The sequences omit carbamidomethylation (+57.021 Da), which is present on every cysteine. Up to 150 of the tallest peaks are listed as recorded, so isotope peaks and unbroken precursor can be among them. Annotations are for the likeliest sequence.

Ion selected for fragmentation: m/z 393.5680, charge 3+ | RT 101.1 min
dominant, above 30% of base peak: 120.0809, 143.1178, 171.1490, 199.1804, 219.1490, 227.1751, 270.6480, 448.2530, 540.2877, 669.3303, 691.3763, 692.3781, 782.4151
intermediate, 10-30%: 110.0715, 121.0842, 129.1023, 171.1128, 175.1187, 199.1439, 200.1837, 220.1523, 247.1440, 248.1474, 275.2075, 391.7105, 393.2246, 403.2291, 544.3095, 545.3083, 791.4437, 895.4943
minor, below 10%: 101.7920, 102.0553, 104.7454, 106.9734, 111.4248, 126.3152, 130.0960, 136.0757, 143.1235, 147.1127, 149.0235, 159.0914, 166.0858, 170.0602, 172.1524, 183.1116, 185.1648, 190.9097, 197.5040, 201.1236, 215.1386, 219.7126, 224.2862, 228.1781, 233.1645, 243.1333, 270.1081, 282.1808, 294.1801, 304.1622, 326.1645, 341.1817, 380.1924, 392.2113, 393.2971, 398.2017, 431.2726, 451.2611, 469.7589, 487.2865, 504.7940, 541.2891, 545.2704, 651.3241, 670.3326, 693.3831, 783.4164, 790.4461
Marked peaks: y1 +R = 175.1187; y2 +E = 304.1622; y3 +V = 403.2291; y4 +H = 540.2877; y4(2+) = 270.6480; y5 +E = 669.3303; y6 +L = 782.4151; y6(2+) = 391.7105; y7 +L = 895.4943; y7(2+) = 448.2530; y8(2+) +L = 504.7940; b2 +AV = 171.1128; y5-18 = 651.3241; y5-18(2+) = 326.1645; a2 = 143.1178; int LEH = 380.1924; imm. E = 102.0553; imm. H = 110.0715; y6(2+) iso1 = 392.2113; y4 iso1 = 541.2891; y5 iso1 = 670.3326; y6 iso1 = 783.4164
Shortlist:
1. AVLLLEHVER - 0.99
Mods: none | Elemental formula: C53H91N15O15 | Calculated monoisotopic mass: 1177.6819 Da | Error: +0.2 ppm | Cleavages seen: 8 of 9 | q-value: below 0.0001 | Protein match: Long-chain-fatty-acid--CoA ligase 6 (ACSL6, Q9UKU0) | Organism: Homo sapiens | Precursor neutral mass: 1177.682 Da | Order not shown by the fragments: A1-V2

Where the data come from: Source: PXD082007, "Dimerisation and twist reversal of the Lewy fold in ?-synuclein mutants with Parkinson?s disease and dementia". Species sampled: Homo sapiens. Conditions of this sample: material: brain; extract: sarkosyl-insoluble fraction; clinical group: Parkinson's disease; method: label-free LC-MS/MS, Q Exactive Plus. Proteins were digested with trypsin. Ions fragmented via HCD.